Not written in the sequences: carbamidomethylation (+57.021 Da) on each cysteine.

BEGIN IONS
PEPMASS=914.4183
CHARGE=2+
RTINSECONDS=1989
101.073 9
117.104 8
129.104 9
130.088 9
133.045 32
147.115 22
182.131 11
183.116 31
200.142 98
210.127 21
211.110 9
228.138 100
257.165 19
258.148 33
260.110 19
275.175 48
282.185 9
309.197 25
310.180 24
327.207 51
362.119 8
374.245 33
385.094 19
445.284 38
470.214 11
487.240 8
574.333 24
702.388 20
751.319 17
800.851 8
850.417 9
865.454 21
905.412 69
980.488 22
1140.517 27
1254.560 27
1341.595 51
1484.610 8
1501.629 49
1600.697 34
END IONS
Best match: QVVCSNCDYQEAVQK, almost certain, 99%
Chemical formula: C74H118N22O28S2; Monoisotopic mass: 1826.7927 Da; Precursor mass error: +16.0 ppm; Intensity explained: 92%; Cleavages seen: 13 of 14; Protein's organism: Carnobacterium divergens; Neutral mass: 1826.822 Da
Fragment annotation: 147.115 is y1, 275.175 is y2, 374.245 is y3, 445.284 is y4, 574.333 is y5, 702.388 is y6, 865.454 is y7, 980.488 is y8, 1140.517 is y9, 1254.560 is y10, 1341.595 is y11, 1501.629 is y12, 751.319 is y12++, 1600.697 is y13, 800.851 is y13++, 228.138 is b2, 327.207 is b3, 487.240 is b4, 129.104 is y1-H2O, 130.088 is y1-NH3, 257.165 is y2-H2O, 258.148 is y2-NH3, 1484.610 is y12-NH3, 210.127 is b2-H2O, 211.110 is b2-NH3, 309.197 is b3-H2O, 310.180 is b3-NH3, 470.214 is b4-NH3, 101.073 is a1, 200.142 is a2, 905.412 is parent-H2O++, 260.110 is int. VC, 362.119 is int. CSN, 133.045 is immonium C(cam)

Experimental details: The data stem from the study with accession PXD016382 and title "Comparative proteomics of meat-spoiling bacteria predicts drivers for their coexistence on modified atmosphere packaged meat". Conditions of this sample: material: bacterial cells; medium: meat simulation medium; time: exponential growth phase. Proteolytic enzyme: trypsin. The peptide ions were fragmented by HCD; the mass spectrometer was Q Exactive HF-X.